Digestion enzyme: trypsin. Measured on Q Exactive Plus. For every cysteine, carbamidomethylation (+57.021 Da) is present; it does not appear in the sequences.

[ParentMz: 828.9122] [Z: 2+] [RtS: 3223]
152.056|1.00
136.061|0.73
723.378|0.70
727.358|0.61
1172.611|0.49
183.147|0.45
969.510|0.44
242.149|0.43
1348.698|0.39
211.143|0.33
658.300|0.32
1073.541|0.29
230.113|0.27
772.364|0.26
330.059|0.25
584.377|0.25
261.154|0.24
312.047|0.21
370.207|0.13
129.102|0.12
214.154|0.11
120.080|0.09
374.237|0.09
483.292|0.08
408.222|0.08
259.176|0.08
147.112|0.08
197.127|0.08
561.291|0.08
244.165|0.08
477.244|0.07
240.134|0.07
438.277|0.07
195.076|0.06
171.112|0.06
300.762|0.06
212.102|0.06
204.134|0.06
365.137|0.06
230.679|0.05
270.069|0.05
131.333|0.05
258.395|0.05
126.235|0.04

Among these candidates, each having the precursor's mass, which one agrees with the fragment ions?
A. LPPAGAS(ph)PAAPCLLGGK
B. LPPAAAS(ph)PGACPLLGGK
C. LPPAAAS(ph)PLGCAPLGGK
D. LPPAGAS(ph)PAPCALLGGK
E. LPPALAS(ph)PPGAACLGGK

The answer is B.

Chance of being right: 99%
Peak identities:
mz,ion
129.102,y1-18
147.112,y1
183.147,a2
204.134,y2
211.143,b2
240.134,PAA internal
261.154,y3
374.237,y4
408.222,y8(2+)
584.377,y6
723.378,y16-98(2+)
772.364,y16(2+)
969.510,y10
1348.698,y15-98